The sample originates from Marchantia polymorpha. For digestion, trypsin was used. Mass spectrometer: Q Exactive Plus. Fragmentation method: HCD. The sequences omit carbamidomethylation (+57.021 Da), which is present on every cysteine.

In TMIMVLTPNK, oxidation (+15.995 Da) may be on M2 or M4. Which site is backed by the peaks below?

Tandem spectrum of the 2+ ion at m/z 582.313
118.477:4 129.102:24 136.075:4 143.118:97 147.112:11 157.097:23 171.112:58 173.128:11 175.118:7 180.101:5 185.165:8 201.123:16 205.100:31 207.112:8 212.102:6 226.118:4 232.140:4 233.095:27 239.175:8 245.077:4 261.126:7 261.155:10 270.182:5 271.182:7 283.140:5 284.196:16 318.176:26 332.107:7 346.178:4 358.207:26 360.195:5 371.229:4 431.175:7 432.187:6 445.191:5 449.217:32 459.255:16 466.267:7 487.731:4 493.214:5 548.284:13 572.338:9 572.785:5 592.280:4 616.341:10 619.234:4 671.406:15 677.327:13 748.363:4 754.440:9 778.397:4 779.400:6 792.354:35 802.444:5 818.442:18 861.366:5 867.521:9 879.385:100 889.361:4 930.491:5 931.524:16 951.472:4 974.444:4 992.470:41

The answer is M4, corresponding to TMIM[Oxidation]VLTPNK. Judged by b2 at 233.095, y7 at 818.442 and y8 at 931.524, the fit is to M4 and not to M2.

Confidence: confident
Fragment ions:
| m/z | ion |
|---|---|
| 147.112 | y1 |
| 261.155 | y2 |
| 358.207 | y3 |
| 459.255 | y4 |
| 572.338 | y5 |
| 671.406 | y6 |
| 818.442 | y7 |
| 931.524 | y8 |
| 466.267 | y8^2 |
| 233.095 | b2 |
| 346.178 | b3 |
| 493.214 | b4 |
| 592.280 | b5 |
| 129.102 | y1-H2O |
| 754.440 | y7-CH4SO |
| 867.521 | y8-CH4SO |
| 205.100 | a2 |
| 360.195 | int. IM[Oxidation]V |
Likely also present: GLLSDEVMGNK (2+), giving b2 171.112, b3 284.196, y3 318.176, b4 371.229, y4 449.217, y5 548.284, y6 677.327, y7 792.354, y8 879.385, y9 992.470